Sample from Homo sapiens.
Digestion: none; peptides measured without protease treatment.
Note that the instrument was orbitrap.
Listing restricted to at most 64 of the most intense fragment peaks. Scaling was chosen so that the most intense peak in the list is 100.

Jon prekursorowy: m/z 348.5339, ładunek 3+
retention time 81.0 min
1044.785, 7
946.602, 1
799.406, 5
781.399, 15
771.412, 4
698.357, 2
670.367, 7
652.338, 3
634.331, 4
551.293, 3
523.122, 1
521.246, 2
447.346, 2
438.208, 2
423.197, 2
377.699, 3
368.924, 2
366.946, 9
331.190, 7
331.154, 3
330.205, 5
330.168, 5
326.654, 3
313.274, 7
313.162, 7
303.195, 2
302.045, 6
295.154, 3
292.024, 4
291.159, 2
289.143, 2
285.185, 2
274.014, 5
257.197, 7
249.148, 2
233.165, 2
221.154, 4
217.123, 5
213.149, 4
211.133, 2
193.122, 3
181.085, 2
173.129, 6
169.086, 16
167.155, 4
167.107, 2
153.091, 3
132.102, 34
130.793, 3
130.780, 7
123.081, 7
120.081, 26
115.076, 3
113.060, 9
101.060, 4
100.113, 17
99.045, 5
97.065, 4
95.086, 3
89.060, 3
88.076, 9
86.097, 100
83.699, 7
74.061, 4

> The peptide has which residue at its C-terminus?
L/I, leucine or isoleucine.

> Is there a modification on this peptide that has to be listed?
None to report.

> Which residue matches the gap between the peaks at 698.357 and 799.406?
Difference 101.049, in line with threonine (T) (residue mass 101.048).

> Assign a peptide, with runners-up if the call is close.
- KHGDIFTIL	98%

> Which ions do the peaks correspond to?
132.102 is y1, 438.208 is b4, 551.293 is b5, 698.357 is b6, 799.406 is b7, 153.091 is b3-H2O++, 781.399 is b7-H2O, 670.367 is a6, 771.412 is a7, 423.197 is internal HGDI, 74.061 is T immonium, 86.097 is L/I immonium, 120.081 is F immonium

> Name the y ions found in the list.
y1.

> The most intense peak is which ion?
The ion at m/z 86.097 is L/I immonium, corresponding to the immonium ion of leucine or isoleucine.

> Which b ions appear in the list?
b4, b5, b6 and b7.

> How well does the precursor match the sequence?
-1.2 ppm, based on a calculated m/z of 348.5343.